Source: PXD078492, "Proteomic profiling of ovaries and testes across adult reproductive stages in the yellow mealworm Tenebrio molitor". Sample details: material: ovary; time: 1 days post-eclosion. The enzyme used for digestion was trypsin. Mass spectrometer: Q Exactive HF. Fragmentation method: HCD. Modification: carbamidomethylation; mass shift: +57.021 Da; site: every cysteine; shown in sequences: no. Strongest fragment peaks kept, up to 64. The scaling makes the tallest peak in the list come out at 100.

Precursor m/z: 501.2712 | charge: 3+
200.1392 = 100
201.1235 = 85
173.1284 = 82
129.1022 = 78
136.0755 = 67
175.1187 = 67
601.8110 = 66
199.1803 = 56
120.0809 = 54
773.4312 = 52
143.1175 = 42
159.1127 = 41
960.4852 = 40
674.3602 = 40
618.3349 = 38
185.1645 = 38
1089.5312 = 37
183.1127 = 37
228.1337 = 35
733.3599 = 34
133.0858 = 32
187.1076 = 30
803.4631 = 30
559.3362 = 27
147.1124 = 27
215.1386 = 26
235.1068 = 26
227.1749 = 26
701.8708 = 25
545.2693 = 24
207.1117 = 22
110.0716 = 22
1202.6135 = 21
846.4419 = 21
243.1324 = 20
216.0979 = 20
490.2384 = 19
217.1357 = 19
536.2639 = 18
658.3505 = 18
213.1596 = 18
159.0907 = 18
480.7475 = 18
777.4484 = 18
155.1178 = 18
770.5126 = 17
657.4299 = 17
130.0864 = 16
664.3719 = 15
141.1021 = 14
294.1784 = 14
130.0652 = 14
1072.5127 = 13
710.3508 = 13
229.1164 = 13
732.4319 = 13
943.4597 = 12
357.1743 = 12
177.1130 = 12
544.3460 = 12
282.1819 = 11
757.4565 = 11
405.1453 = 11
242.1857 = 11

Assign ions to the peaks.
imm. W	159.0907
a2	159.1127
y1	175.1187
b2	187.1076
b3-H2O	282.1819
int(LEN)	357.1743
y7^2	480.7475
y3	490.2384
y8-H2O^2	536.2639
y8^2	545.2693
y9^2	601.8110
y4	618.3349
y10^2	658.3505
y11^2	701.8708
y5	733.3599
y6	846.4419
y7-NH3	943.4597
y7	960.4852
y8-NH3	1072.5127
y8	1089.5312
y9	1202.6135

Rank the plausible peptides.
VSILENLDKWER
Confidence: 99%

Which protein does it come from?
glutamine--tRNA ligase (GEV33_008428, A0A8J6HGN2), residues 192 to 203.

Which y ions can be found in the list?
y1, y3, y4, y5, y6, y7, y8, y9, y10 and y11.